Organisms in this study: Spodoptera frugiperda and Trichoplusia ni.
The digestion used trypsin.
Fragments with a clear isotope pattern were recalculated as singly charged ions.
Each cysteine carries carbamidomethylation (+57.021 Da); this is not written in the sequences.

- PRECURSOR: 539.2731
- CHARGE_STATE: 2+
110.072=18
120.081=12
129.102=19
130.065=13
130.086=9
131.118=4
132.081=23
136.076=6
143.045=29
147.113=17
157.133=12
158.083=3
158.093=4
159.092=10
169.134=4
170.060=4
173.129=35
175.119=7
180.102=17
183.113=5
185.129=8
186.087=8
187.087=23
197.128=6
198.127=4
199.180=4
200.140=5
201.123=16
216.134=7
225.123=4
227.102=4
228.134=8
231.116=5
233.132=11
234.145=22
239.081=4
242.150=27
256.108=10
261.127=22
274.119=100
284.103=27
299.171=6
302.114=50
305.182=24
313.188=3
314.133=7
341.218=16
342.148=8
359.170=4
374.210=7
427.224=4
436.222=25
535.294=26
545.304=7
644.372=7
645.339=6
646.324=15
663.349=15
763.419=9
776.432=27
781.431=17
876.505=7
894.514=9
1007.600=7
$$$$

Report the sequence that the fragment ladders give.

Neutral mass 1076.532 Da (precursor m/z 539.2731, 2+).

Series: y; read from: C-terminus; start: water plus a proton (19.018):
y1 147.113: +128.095 = K
y2 234.145: +87.032 = S
y3 305.182: +71.037 = A
y4 436.222: +131.040 = M
y5 535.294: +99.072 = V
y6 663.349: +128.055 = Q
y7 776.432: +113.083 = L/I
Final y -> MH+: 301.11 = perhaps D + W (order unknown)

That gives [301.11]LQVMASK; these steps do not settle the rest. L stands for leucine or isoleucine, which have the same mass.

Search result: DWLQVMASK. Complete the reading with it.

301.11: DW, 301.106 by calculation
Total: 1076.532 Da calculated, 1076.532 Da from the precursor.

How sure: 99%
Ion assignments:
y1: 147.113
y2: 234.145
y3: 305.182
y4: 436.222
y5: 535.294
y6: 663.349
y7: 776.432
b2: 302.114
y1-H2O: 129.102
y1-NH3: 130.086
y2-H2O: 216.134
y6-H2O: 645.339
y6-NH3: 646.324
b2-H2O: 284.103
a2: 274.119
internal-QV-CO: 200.140
internal-QV: 228.134
internal-VM: 231.116
internal-LQ: 242.150
internal-LQV: 341.218
imm. W: 159.092